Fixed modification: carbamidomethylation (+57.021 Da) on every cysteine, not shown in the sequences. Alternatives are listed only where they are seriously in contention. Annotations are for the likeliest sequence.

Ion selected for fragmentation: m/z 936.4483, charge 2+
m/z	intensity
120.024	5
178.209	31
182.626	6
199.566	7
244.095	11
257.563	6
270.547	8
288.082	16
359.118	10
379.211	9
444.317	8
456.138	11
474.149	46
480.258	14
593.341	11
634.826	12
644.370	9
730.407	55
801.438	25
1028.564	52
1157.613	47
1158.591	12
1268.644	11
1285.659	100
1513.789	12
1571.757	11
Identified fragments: {"379.211": "y3", "480.258": "y4", "593.341": "y5", "730.407": "y6", "801.438": "y7", "1028.564": "y9", "1157.613": "y10", "1285.659": "y11", "1513.789": "y13", "288.082": "b3", "359.118": "b4", "474.149": "b5", "1268.644": "y11-NH3", "634.826": "y11-NH3++", "456.138": "b5-H2O", "244.095": "int. EN"}
Best candidate: DDGADIQENLAHITGFR (confidence 99%)
Chemical formula: C79H122N24O29 | Theoretical neutral mass: 1870.8810 Da | Error: +0.6 ppm | Cleavages seen: 11 of 16 | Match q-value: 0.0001 | Source protein: Glutaredoxin-2, mitochondrial (LOC113492949, A0A7E5VE04) | Protein positions: 66-82 | Protein's organism: Trichoplusia ni | Neutral mass: 1870.882 Da

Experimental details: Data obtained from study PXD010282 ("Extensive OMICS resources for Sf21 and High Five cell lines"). Species listed for the study: Spodoptera frugiperda and Trichoplusia ni. The proteins underwent trypsin digestion. The peak lists were processed by MaxQuant, which moves fragments of known charge to their 1+ m/z.